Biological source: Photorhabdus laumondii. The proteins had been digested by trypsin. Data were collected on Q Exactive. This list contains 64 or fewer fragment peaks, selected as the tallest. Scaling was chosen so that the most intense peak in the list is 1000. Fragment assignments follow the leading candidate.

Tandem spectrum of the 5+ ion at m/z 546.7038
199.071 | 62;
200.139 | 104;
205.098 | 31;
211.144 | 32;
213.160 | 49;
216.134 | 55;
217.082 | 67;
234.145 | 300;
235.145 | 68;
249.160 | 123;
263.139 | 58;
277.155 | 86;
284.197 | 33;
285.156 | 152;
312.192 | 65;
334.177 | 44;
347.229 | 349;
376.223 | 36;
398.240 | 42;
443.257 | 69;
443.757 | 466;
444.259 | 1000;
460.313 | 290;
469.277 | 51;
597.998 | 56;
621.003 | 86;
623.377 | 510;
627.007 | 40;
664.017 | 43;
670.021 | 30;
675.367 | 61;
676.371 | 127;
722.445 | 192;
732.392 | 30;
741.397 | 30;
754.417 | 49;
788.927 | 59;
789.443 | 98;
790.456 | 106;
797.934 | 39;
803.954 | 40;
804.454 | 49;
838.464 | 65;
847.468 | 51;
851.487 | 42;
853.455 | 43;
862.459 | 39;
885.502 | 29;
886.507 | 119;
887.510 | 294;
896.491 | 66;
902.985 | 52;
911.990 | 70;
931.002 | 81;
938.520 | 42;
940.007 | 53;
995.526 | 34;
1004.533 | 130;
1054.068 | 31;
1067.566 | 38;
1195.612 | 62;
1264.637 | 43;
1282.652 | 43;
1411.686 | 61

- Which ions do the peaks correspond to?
  234.145: y2, 347.229: y3, 460.313: y4, 623.377: y5, 312.192: y5^2, 722.445: y6, 851.487: y7, 938.520: y8, 1067.566: y9, 754.417: y20^3, 285.156: b3, 398.240: b4, 469.277: b5, 376.223: b8^2, 896.491: b17^2, 597.998: b17^3, 940.007: b18^2, 627.007: b18^3, 1004.533: b19^2, 670.021: b19^3, 1054.068: b20^2, 216.134: y2-18, 931.002: b18-18^2, 995.526: b19-18^2, 199.071: internal-ES-18, 200.139: internal-AK, 213.160: internal-VL, 217.082: internal-ES, 235.145: internal-VY-28, 249.160: internal-YI-28, 263.139: internal-VY, 277.155: internal-YI, 284.197: internal-VLA

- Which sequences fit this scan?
  GQVLAKPGSIKPHTTFESEVYILSK
How sure: almost certain, 99%

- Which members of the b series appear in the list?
  b3, b4, b5, b8, b17, b18, b19 and b20.